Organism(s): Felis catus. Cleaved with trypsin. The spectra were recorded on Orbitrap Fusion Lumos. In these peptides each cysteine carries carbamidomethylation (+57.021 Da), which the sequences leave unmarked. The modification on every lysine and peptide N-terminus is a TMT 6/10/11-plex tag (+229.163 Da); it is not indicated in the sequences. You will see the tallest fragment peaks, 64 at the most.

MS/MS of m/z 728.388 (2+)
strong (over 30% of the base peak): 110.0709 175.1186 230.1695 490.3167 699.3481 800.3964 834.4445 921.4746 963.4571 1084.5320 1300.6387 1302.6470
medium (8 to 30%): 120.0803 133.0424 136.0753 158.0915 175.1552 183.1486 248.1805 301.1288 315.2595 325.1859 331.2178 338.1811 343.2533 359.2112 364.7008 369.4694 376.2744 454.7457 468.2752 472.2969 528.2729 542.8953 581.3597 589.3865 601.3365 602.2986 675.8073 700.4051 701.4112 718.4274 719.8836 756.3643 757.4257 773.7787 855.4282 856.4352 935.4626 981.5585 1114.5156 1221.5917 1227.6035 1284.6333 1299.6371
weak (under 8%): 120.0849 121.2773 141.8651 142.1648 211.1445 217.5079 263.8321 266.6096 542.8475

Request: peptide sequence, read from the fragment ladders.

The 2+ precursor at m/z 728.388 corresponds to a neutral mass of 1454.761 Da.

y ions read from the C-terminal end; the starting point is water plus a proton (19.018):
y1 175.1186: +156.1008 = R
y2 338.1811: +163.0625 = Y
y(n) 699.3481: +361.1670 = a gap (residues unknown)
y(n) 756.3643: +57.0162 = G
y(n) 855.4282: +99.0639 = V
Last y -> MH+ (whole peptide): 600.34 = a gap (residues unknown)

b series, N-terminal end first, starting from the mass of a proton (1.007):
b1 343.2533: +342.2460 = L/I with the terminal +229.16
b2 472.2969: +129.0436 = E
b3 601.3365: +129.0396 = E
b4 700.4051: +99.0686 = V
b5 757.4257: +57.0206 = G

That gives LEEVG<361.1670>YR; these steps do not settle the rest. Leu and Ile weigh the same, so both are written L.

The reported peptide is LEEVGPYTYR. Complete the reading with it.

361.1670 Da is PYT, whose residues add up to 361.164.
The peptide's calculated mass is 1454.761 Da.

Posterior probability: 99%
Marked peaks:
- Imm-Y, 136.0753
- y1-NH3, 158.0915
- y1, 175.1186
- tag ion, 230.1695
- a1, 315.2595
- y2, 338.1811
- b1, 343.2533
- b2, 472.2969
- b3, 601.3365
- y5, 699.3481
- b4, 700.4051
- y6, 756.3643
- b5, 757.4257
- y7, 855.4282